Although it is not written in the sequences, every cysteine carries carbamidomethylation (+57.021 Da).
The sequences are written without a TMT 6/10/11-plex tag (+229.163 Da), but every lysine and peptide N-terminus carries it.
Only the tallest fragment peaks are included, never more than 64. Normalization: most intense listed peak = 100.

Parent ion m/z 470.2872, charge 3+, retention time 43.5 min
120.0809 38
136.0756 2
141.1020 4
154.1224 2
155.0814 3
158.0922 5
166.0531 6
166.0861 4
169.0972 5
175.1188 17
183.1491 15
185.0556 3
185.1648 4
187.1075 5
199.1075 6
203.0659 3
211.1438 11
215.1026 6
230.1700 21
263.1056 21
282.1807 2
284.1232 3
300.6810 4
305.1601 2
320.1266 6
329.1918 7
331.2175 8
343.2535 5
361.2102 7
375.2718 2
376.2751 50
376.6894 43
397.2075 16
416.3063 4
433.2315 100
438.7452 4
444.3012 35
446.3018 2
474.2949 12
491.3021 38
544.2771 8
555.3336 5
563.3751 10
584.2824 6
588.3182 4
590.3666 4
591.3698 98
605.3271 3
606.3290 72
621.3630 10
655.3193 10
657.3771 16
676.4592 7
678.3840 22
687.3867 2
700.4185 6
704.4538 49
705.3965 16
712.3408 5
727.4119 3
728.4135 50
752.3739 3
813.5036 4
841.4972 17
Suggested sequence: TIFIVDDK
Confidence: near certain, 99%
Mods: only the fixed ones | Chemical formula: C60[13C]8H111N11[15N]2O18 | Theoretical neutral mass: 1407.8379 Da | Mass error: +1.3 ppm | Share of listed intensity explained: 48% | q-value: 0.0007 | Species: Oceanidesulfovibrio marinus
Identified fragments: 120.08 = imm. F | 187.11 = internal VD-28 | 215.10 = internal VD | 230.17 = tag ion | 331.22 = b1 | 376.28 = y1 | 416.31 = a2 | 444.30 = b2 | 491.30 = y2 | 563.38 = a3 | 588.32 = y3-18 | 591.37 = b3 | 606.33 = y3 | 676.46 = a4 | 687.39 = y4-18 | 704.45 = b4 | 705.40 = y4

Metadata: Material from Oceanidesulfovibrio marinus was analysed. A sulfate-reducing bacterium isolated from deep-sea cold seep sediment was grown in sulfate-reducing medium with different added sulfur sources (sulfate, thiosulfate, sulfite, sulfide) or incubated in situ at a cold seep versus the laboratory, and its proteome was compared by TMT-labelled quantitative proteomics. The runs are high-pH reverse-phase fractions of a pooled TMT-labelled peptide mixture. Experimental condition: run type: fraction series; strain: CS1; material: cells. Proteolysis was carried out with trypsin. Note that the data were acquired on Q Exactive Plus with HCD fragmentation.